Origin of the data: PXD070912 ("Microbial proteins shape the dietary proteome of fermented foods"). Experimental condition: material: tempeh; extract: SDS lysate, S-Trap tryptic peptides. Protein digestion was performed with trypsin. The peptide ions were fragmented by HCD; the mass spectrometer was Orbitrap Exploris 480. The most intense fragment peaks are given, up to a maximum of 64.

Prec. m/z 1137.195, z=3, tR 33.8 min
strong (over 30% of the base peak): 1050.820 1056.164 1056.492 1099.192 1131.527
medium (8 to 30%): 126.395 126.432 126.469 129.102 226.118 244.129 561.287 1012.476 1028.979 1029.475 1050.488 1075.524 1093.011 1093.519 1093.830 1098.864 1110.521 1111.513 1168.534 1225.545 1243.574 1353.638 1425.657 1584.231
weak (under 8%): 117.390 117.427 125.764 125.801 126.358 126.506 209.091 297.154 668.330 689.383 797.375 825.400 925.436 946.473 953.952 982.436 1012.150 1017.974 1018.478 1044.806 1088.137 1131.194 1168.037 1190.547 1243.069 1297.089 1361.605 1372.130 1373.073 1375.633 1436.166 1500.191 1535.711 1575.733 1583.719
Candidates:
* DKPAQQEQGQDKPAQQEQGQDEQEKGKDEL | secure
Mods: none | Chemical formula: C138H221N43O58 | Theoretical neutral mass: 3408.5666 Da | Matched intensity: 39% | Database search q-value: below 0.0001 | Precursor neutral mass: 3408.563 Da | Order taken from the database: D1-K2, P3-Q6, G9-Q10, P13-Q15, Q16-E17, G19-Q20, Q23-E24, G26-L30
Assignments: 226.118 = b2-H2O; 244.129 = b2; 297.154 = internal PAQ; 561.287 = y5; 668.330 = b6; 689.383 = y6; 797.375 = b7; 825.400 = b15++; 925.436 = b8; 946.473 = y8; 953.952 = b17++; 1017.974 = b18++; 1018.478 = b18++ M+1; 1028.979 = y18++; 1029.475 = y18++ M+1; 1075.524 = y9; 1093.011 = y19++; 1093.519 = y19++ M+1; 1110.521 = b10; 1131.194 = prec-H2O+++; 1131.527 = prec-NH3+++; 1168.037 = b21++; 1168.534 = b21++ M+1; 1190.547 = y10; 1225.545 = b11; 1243.069 = y22++; 1243.574 = y22++ M+1; 1353.638 = b12; 1375.633 = y12; 1583.719 = y28++